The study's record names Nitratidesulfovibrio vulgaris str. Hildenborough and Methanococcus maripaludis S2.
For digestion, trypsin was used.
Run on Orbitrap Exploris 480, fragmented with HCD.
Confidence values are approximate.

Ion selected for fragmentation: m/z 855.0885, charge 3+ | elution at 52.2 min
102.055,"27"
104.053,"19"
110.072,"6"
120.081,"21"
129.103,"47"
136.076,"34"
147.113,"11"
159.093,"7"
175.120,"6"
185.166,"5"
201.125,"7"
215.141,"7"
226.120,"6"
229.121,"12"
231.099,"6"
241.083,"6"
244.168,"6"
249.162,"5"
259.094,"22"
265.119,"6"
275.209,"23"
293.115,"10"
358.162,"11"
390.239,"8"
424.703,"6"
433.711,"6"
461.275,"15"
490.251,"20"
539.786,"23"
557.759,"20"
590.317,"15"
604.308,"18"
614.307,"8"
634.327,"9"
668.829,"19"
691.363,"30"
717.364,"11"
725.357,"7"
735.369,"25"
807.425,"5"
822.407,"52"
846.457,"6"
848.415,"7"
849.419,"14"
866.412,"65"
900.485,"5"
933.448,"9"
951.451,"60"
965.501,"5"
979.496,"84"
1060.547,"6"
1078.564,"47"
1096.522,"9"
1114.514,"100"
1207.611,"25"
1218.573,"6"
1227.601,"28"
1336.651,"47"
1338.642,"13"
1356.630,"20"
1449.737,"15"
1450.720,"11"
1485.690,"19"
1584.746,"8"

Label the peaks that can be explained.
| m/z | ion |
|---|---|
| 147.113 | y1 +K |
| 275.209 | y2 +K |
| 390.239 | y3 +D |
| 461.275 | y4 +A |
| 590.317 | y5 +E |
| 691.363 | y6 +T |
| 822.407 | y7 +M |
| 951.451 | y8 +E |
| 1114.514 | y9 +Y |
| 557.759 | y9^2 |
| 1227.601 | y10 +I |
| 614.307 | y10^2 |
| 1356.630 | y11 +E |
| 1485.690 | y12 +E |
| 1584.746 | y13 +V |
| 849.419 | y14^2 +L |
| 634.327 | b6 |
| 735.369 | b7 +T |
| 866.412 | b8 +M |
| 433.711 | b8^2 |
| 979.496 | b9 +L |
| 490.251 | b9^2 |
| 1078.564 | b10 +V |
| 539.786 | b10^2 |
| 1207.611 | b11 +E |
| 604.308 | b11^2 |
| 1336.651 | b12 +E |
| 668.829 | b12^2 |
| 1449.737 | b13 +I |
| 129.103 | y1-H2O |
| 933.448 | y8-H2O |
| 1338.642 | y11-H2O |
| 717.364 | b7-H2O |
| 424.703 | b8-H2O^2 |
| 1060.547 | b10-H2O |
| 201.125 | internal-VE-CO |
| 229.121 | internal-VE |
| 231.099 | internal-ET |
| 241.083 | internal-EE-H2O |
| 259.094 | internal-EE |
| 265.119 | internal-YE-CO |
| 293.115 | internal-YE |
| 358.162 | internal-VEE |
| 102.055 | immonium E |
| 104.053 | immonium M |
| 120.081 | immonium F |
| 136.076 | immonium Y |

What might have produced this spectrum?
KGETFATMLVEEIYEMTEADKK
How sure: 99%
Alternatives: n/a